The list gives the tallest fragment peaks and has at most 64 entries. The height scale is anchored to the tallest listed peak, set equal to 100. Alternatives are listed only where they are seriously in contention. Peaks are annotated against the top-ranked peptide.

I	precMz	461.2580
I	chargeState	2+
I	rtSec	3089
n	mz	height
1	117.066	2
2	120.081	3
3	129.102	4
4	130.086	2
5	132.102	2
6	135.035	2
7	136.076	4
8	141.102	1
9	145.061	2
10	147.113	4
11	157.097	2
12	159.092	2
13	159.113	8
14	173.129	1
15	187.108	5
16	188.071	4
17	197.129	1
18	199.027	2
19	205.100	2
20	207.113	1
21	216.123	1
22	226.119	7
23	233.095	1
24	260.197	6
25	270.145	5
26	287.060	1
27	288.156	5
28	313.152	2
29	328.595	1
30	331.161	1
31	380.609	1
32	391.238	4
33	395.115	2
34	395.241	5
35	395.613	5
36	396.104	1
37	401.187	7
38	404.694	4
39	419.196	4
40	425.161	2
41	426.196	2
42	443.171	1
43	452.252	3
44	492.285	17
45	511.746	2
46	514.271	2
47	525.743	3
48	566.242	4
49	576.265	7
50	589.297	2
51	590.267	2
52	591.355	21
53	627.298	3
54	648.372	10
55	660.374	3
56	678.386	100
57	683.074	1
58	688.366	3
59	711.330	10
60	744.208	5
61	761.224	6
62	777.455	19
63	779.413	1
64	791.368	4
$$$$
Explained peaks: 147.11 (y_1), 260.20 (y_2), 391.24 (y_3), 492.29 (y_4), 591.36 (y_5), 678.39 (y_6), 777.46 (y_7), 145.06 (b_2), 331.16 (b_4), 129.10 (y_1-H2O), 130.09 (y_1-NH3), 660.37 (y_6-H2O), 226.12 (b_3-H2O), 313.15 (b_4-H2O), 117.07 (a_2), 452.25 (parent-H2O++), 159.11 (int. SV-CO), 187.11 (int. SV), 205.10 (int. TM-CO), 233.10 (int. TM), 270.15 (int. SVT-H2O), 288.16 (int. SVT), 419.20 (int. SVTM)
Best hit: GSVSVTMIK [near certain, 99%]
Share of listed intensity explained: 64%; Protein's organism: Homo sapiens; Residues the ladder does not order: G1-S2

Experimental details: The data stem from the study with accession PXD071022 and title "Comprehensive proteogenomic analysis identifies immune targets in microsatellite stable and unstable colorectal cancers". The biological source of the sample is Homo sapiens. Conditions of this sample: material: primary tumor tissue (colon); clinical group: gastrointestinal stromal tumor; extract: HLA class I peptides (W6/32 immunoprecipitation). No protease was used to prepare these peptides. The peptides were measured on Orbitrap Ascend.